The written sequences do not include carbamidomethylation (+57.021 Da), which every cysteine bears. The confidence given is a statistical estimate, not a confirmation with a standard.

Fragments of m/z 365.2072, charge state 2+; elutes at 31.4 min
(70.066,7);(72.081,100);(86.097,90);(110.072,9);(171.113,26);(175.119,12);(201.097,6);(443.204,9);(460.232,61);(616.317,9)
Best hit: IGVPGMR
Confidence in the match: 0.99
Could also be: none
Mods: none
Error: -0.7 ppm
Intensity explained: 95%
Neutral mass: 728.400 Da
Stretches of unproven order: P4-M6
Assigned peaks:
* 70.066 = immonium P
* 72.081 = immonium V
* 86.097 = immonium L/I
* 171.113 = b2
* 175.119 = y1
* 443.204 = y4-NH3
* 460.232 = y4
* 616.317 = y6

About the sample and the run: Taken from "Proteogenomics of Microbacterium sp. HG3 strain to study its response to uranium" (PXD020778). In terms of species, the sample is from Microbacterium sp. The digestion used trypsin. Acquired on Q Exactive HF.